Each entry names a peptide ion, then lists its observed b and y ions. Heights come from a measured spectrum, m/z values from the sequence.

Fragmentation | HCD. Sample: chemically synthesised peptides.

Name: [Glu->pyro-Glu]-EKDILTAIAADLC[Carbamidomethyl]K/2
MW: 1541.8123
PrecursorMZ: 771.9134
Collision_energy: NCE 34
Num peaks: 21
147.1128 9 y1
240.1343 48 b2
307.1435 55 y2
355.1612 100 b3
420.2275 37 y3
468.2453 84 b4
535.2545 27 y4
581.3293 21 b5
606.2916 32 y5
677.3287 69 y6
682.3770 4 b6
753.4141 8 b7
790.4128 42 y7
861.4499 50 y8
866.4982 5 b8
937.5353 2 b9
962.4976 94 y9
1075.5817 51 y10
1123.5994 5 b11
1188.6656 5 y11
1303.6926 6 y12

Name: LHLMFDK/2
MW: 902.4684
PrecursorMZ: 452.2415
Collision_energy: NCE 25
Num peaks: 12
147.1128 12 y1
251.1503 63 b2
262.1397 8 y2
364.2343 16 b3
395.6995 100 y6 2+
409.2082 11 y3
495.2748 4 b4
540.2487 17 y4
642.3432 3 b5
653.3327 79 y5
757.3702 7 b6
790.3916 9 y6

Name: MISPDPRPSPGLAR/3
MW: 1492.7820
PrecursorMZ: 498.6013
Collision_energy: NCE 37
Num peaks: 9
175.1190 8 y1
245.1318 4 b2
332.1638 2 b3
427.2538 1 y8 2+
475.7802 100 y9 2+
513.3143 2 y5
625.3360 6 y12 2+
681.8781 1 y13 2+
697.3992 16 y7

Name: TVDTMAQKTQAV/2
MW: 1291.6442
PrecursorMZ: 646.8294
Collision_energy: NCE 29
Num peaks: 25
118.0863 13 y1
189.1234 34 y2
201.1234 96 b2
316.1503 45 b3
317.1819 4 y3
417.1980 37 b4
418.2296 5 y4
438.2182 1 b8 2+
438.7340 3 y8 2+
488.7420 5 b9 2+
546.3246 43 y5
548.2385 13 b5
552.7713 6 b10 2+
588.2899 7 b11 2+
619.2756 10 b6
674.3832 36 y6
745.4203 87 y7
747.3342 7 b7
875.4291 5 b8
876.4608 40 y8
976.4768 26 b9
977.5084 38 y9
1092.5354 100 y10
1104.5354 17 b10
1175.5725 6 b11

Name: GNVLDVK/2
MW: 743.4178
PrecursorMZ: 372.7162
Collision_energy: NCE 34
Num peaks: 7
147.1128 68 y1
172.0717 61 b2
246.1812 100 y2
271.1401 5 b3
361.2082 44 y3
474.2922 37 y4
573.3607 14 y5

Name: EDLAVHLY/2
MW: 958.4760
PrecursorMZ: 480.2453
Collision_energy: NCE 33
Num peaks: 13
182.0812 19 y1
245.0768 41 b2
295.1652 12 y2
301.6685 2 y5 2+
358.1609 5 b3
358.2105 7 y6 2+
429.1980 3 b4
432.2242 100 y3
531.2925 55 y4
602.3297 92 y5
665.3253 3 b6
715.4138 19 y6
830.4407 6 y7

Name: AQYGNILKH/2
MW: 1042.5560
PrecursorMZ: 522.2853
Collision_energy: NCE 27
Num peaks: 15
156.0768 45 y1
200.1030 72 b2
284.1717 12 y2
363.1663 6 b3
397.2558 7 y3
422.7374 23 y7 2+
486.7667 11 y8 2+
510.3398 4 y4
534.2307 2 b5
624.3828 5 y5
647.3148 6 b6
681.4042 33 y6
760.3988 4 b7
844.4676 100 y7
888.4938 5 b8

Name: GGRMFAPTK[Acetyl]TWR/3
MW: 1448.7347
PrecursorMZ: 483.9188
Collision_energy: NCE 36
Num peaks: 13
175.1190 52 y1
271.1513 30 b3
361.1983 33 y2
402.1918 24 b4
415.7296 30 y6 2+
462.2459 83 y3
494.7553 12 b9 2+
549.2602 60 b5
620.2973 100 b6
632.3515 70 y4
733.3992 75 y5
830.4519 52 y6
901.4890 3 y7

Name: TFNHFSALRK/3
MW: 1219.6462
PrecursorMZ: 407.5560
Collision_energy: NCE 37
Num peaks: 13
147.1128 14 y1
249.1234 4 b2
287.6872 2 y5 2+
303.2139 10 y2
324.1505 2 b5 2+
416.2980 12 y3
429.7509 26 y7 2+
486.7723 6 y8 2+
487.3351 22 y4
500.2252 2 b4
574.3671 90 y5
721.4355 100 y6
858.4944 10 y7

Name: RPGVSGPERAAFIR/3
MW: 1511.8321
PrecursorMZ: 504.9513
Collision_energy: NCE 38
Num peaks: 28
175.1190 60 y1
277.6559 3 b6 2+
288.2030 6 y2
311.1826 4 b3
326.1823 3 b7 2+
367.2270 21 y6 2+
390.7036 2 b8 2+
410.2510 8 b4
435.2714 14 y3
468.7541 11 b9 2+
480.2747 7 y8 2+
497.2831 6 b5
504.2727 5 b10 2+
506.3085 23 y4
508.7854 7 y9 2+
539.7913 26 b11 2+
552.3015 12 y10 2+
554.3045 48 b6
577.3456 40 y5
601.8356 5 y11 2+
613.3254 47 b12 2+
630.3464 31 y12 2+
651.3573 1 b7
669.8675 15 b13 2+
678.8727 100 y13 2+
780.3999 15 b8
1103.5956 1 y10
1225.6437 2 b12

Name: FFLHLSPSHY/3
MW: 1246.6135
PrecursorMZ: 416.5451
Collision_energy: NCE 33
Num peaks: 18
182.0812 11 y1
252.1161 5 y4 2+
295.1441 11 b2
319.1401 82 y2
373.2052 3 b6 2+
406.1721 29 y3
408.2282 2 b3
420.7036 100 y7 2+
477.2456 21 y8 2+
503.2249 79 y4
545.2871 13 b4
550.7798 13 y9 2+
590.2569 80 y5
658.3712 3 b5
703.3409 49 y6
745.4032 3 b6
840.3999 20 y7
953.4839 2 y8

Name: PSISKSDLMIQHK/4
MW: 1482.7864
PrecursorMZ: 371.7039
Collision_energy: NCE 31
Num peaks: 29
142.5895 2 y2 2+
147.1128 59 y1
185.0921 50 b2
206.6188 3 y3 2+
257.1552 3 b5 2+
263.1608 8 y4 2+
284.1717 100 y2
298.1761 16 b3
300.6712 3 b6 2+
328.6811 11 y5 2+
358.1847 51 b7 2+
367.2025 15 y9 3+
385.2082 26 b4
396.2131 20 y10 3+
412.2303 35 y3
414.7267 35 b8 2+
462.9185 2 y12 3+
480.2469 5 b9 2+
486.2526 9 y8 2+
525.3143 80 y4
550.3000 7 y9 2+
593.8161 22 y10 2+
656.3549 49 y5
715.3621 15 b7
769.4389 11 y6
828.4462 16 b8
884.4658 7 y7
959.4866 5 b9
971.4979 26 y8

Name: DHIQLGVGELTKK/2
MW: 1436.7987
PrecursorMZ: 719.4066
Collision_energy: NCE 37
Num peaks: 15
147.1128 12 y1
253.0931 100 b2
275.2078 6 y2
366.1772 28 b3
376.2554 7 y3
489.3395 6 y4
494.2358 16 b4
607.3198 5 b5
664.3413 6 b6
675.4036 7 y6
763.4097 4 b7
831.4935 14 y8
944.5775 7 y9
1072.6361 4 y10
1185.7201 6 y11

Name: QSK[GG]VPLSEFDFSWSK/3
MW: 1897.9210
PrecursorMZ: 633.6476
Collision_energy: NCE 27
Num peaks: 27
147.1128 9 y1
216.0979 8 b2
234.1448 23 y2
327.6821 5 b5 2+
384.2242 9 b6 2+
385.1794 2 y6 2+
420.2242 22 y3
427.7402 5 b7 2+
458.2358 6 b3
458.7136 15 y7 2+
492.2614 6 b8 2+
507.2562 39 y4
557.3042 25 b4
565.7957 2 b9 2+
566.7509 5 y9 2+
623.3091 2 b10 2+
654.3246 61 y5
671.8193 22 y11 2+
767.4410 12 b6
769.3515 100 y6
854.4730 6 b7
916.4199 99 y7
983.5156 10 b8
1045.4625 35 y8
1132.4945 82 y9
1245.5786 6 y10
1342.6313 8 y11